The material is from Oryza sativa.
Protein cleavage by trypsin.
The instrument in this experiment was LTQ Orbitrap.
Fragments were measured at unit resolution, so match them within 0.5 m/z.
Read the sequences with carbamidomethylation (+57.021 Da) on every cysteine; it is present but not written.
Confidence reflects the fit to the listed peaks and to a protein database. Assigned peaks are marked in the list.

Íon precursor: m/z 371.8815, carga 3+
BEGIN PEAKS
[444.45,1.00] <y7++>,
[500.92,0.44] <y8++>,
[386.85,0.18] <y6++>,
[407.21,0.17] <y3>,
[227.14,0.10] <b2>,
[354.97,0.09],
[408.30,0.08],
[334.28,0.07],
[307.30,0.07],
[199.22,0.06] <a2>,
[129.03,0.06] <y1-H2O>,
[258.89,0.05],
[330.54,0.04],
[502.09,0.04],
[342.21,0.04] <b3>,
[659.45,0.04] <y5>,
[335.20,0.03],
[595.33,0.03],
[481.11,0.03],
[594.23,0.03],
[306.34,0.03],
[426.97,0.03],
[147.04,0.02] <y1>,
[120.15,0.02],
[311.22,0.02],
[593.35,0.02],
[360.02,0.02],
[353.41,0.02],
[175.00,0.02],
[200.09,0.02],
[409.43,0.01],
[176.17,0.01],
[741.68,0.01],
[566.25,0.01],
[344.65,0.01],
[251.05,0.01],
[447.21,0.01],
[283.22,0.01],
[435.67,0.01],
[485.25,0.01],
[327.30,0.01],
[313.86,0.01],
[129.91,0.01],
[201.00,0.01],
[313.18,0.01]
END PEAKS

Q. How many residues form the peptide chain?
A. Residues: 9.

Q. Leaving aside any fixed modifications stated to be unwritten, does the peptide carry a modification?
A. No, none to report.

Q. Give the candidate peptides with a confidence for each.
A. IIDIHDIFK
How sure: 99%

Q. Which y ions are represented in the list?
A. y1, y3, y5, y6, y7 and y8.